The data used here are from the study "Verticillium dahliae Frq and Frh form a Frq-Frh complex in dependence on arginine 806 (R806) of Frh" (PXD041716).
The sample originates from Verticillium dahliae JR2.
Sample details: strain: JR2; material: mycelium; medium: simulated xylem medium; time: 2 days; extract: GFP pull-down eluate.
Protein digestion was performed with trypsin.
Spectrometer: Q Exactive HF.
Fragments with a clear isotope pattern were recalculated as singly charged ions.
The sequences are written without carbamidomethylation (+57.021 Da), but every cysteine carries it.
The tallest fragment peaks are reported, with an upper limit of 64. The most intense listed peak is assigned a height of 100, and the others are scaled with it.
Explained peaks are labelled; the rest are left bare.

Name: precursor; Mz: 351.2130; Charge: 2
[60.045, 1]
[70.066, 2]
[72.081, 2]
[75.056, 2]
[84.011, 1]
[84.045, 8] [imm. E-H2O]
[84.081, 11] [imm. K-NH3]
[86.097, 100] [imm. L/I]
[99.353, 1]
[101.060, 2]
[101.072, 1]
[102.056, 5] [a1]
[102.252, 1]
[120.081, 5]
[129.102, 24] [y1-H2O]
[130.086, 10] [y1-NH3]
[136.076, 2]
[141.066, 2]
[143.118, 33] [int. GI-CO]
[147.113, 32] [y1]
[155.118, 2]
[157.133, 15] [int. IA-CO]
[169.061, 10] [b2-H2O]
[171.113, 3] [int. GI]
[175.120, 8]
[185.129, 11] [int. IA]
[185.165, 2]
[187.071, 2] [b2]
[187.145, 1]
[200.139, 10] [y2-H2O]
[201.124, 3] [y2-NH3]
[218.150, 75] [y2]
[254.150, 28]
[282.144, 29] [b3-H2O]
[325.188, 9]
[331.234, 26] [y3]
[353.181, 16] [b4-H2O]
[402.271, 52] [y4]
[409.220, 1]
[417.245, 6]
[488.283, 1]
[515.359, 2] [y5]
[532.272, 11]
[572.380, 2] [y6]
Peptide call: EGIAIAK
Assignment confidence: confident
Formula: C31H56N8O10
Error: -0.7 ppm
Share of listed intensity explained: 84%
Bonds covered: 6 of 6
Protein: Profilin (BJF96_g202, A0A444S5Q3)
Protein positions: 90-96
Taxon: Verticillium dahliae